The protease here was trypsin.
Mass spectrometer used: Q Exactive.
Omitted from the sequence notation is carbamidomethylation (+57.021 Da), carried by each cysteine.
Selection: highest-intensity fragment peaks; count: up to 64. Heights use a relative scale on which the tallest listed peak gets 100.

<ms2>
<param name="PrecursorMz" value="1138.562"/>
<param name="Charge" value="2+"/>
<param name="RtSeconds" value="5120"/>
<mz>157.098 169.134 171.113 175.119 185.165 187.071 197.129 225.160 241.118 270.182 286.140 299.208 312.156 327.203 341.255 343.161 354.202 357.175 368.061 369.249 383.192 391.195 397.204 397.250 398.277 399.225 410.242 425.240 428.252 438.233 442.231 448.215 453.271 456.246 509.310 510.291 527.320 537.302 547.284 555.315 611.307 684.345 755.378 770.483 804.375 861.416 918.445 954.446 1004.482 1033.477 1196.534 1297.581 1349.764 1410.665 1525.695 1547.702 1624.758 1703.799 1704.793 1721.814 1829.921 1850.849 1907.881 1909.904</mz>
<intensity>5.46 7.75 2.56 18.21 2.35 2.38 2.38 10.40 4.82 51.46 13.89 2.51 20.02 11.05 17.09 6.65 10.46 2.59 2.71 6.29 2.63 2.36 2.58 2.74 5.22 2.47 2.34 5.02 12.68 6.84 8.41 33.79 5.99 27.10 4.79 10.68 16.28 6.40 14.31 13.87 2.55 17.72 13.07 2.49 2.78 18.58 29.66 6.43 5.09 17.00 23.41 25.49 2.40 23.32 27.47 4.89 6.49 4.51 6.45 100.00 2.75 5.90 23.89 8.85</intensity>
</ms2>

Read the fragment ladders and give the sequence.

Neutral mass 2275.109 Da (precursor m/z 1138.562, 2+).

y series, read from the C-terminus, beginning at water plus a proton (19.018):
y1 175.119: +156.101 = R
y3 391.195: +216.076 = maybe D + T, or E + S; order not shown
y4 448.215: +57.020 = G
y5 547.284: +99.069 = V
y6 684.345: +137.061 = H
y7 755.378: +71.033 = A
y8 918.445: +163.067 = Y
y9 1033.477: +115.032 = D
y10 1196.534: +163.057 = Y
y11 1297.581: +101.047 = T
y12 1410.665: +113.084 = L/I
y13 1525.695: +115.030 = D
y14 1624.758: +99.063 = V
y15 1721.814: +97.056 = P
y16 1850.849: +129.035 = E
y17 1907.881: +57.032 = G
Mass difference, last y ion to MH+: 368.24 = an unresolved gap

Beginning at a proton (1.007), read the b ions from the N-terminus:
b? 157.098: +156.091 = maybe R, or G + V; order not shown
b? 270.182: +113.084 = L/I
b? 369.249: +99.067 = V
b? 555.315: +186.066 = maybe W, or A + D, or E + G; order not shown

Putting the steps together: [gap 156.091]LVGEPVDLTYDYAHVG[gap 216.076]R. This is not a full sequence. L stands for leucine or isoleucine, which have the same mass.

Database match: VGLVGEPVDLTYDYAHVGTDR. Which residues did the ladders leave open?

- VG: calculated 156.090, observed 156.091
- TD: calculated 216.075, observed 216.076
Calculated mass 2275.112 Da; observed 2275.109 Da.

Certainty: 99%
Peak identities: 1721.814 y15 | 270.182 b3 | 448.215 y4 | 918.445 y8 | 1525.695 y13 | 1297.581 y11 | 1907.881 y17 | 1196.534 y10 | 1410.665 y12 | 312.156 internal PVD | 861.416 y15++ | 175.119 y1 | 684.345 y6 | 341.255 a4 | 1033.477 y9 | 527.320 a6 | 547.284 y5 | 286.140 internal VGE | 555.315 b6 | 755.378 y7 | 327.203 internal GLVG | 169.134 internal PV-CO | 1624.758 y14 | 1704.793 y15-NH3 | 954.446 y17++ | 537.302 b6-H2O | 369.249 b4 | 1850.849 y16 | 157.098 b2 | 425.240 internal PVDL | 1703.799 y15-H2O | 804.375 y14-NH3++ | 383.192 internal VGEP | 171.113 internal GL | 399.225 internal LVGE | 197.129 internal PV | 187.071 internal GE | 391.195 y3